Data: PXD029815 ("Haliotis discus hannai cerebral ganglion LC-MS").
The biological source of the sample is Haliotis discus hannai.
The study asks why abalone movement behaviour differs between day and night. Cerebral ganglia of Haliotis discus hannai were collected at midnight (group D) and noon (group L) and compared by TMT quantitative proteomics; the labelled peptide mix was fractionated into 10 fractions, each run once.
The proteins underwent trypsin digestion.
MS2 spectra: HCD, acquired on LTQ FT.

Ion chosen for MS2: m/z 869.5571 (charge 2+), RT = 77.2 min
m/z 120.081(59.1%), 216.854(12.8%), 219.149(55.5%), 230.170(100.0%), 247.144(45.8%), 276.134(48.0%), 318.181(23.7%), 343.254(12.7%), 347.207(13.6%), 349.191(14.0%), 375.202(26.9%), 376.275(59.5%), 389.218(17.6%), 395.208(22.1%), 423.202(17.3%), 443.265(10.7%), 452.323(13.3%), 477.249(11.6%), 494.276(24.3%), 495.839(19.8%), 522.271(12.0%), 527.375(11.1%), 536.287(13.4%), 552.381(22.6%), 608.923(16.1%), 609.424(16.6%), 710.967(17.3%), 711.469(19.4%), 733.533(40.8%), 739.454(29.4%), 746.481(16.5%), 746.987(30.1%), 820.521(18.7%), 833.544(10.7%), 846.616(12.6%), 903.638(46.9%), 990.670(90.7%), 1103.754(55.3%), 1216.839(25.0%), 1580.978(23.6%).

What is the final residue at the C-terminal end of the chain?
The residue is lysine (K).

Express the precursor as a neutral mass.
The neutral mass is 1737.100 Da, from (m/z − 1.00728) × 2.

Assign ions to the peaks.
- y1, 376.28
- y2, 733.53
- y3, 846.62
- y4, 903.64
- y5, 990.67
- y6, 1103.75
- y6^2, 552.38
- y7, 1216.84
- y7^2, 608.92
- y9^2, 710.97
- y10^2, 746.48
- b2, 247.14
- b3, 318.18
- b4, 375.20
- b5, 522.27
- a2, 219.15
- a4, 347.21
- a5, 494.28
- internal FAG, 276.13
- internal AGFL, 389.22
- internal FAGF, 423.20
- Imm-F, 120.08
- cleaved tag, 230.17
- y7^2 iso1, 609.42
- y9^2 iso1, 711.47

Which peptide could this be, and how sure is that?
VFAGFLLSGIK[TMT6plex]K[TMT6plex]
Estimated confidence: high